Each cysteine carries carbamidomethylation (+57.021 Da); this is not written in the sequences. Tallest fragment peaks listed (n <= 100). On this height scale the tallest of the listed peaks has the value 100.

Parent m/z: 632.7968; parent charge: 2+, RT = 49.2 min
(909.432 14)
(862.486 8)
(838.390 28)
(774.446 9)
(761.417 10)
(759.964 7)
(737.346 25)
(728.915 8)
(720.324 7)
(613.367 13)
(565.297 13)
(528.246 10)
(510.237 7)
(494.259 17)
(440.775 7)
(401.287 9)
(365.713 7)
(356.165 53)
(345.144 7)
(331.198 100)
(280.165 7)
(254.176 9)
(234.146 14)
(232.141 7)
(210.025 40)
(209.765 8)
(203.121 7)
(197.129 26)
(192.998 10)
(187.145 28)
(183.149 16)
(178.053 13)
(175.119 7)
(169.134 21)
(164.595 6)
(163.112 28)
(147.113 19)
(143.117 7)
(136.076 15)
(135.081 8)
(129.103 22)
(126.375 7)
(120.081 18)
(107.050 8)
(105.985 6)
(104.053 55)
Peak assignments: y1 +K at 147.113, y2 +S at 234.146, y3 +P at 331.198, y4 +Y at 494.259, y5 +A at 565.297, y7 +GD at 737.346, y8 +T at 838.390, y9 +A at 909.432, b3 +(-17.03)-QLM at 356.165, b5 +AT at 528.246, y1-H2O at 129.103, y7-NH3 at 720.324, b5-H2O at 510.237, a2 at 197.129, imm. M at 104.053, imm. Y at 136.076
Peptide candidates:
1) (-17.03)-QLMATGDAYPSK, 99%
Modifications: cyclisation to pyroglutamate on the N-terminus | Calculated mass: 1263.5805 Da | Intensity explained: 55% | Backbone bonds with an ion: 8 of 11 | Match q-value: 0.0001 | Observed mass: 1263.579 Da | Order not fixed by the main ion series: Q1-M3, G6-D7

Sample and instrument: Digest: trypsin. Recorded with HCD fragmentation (instrument: Q Exactive).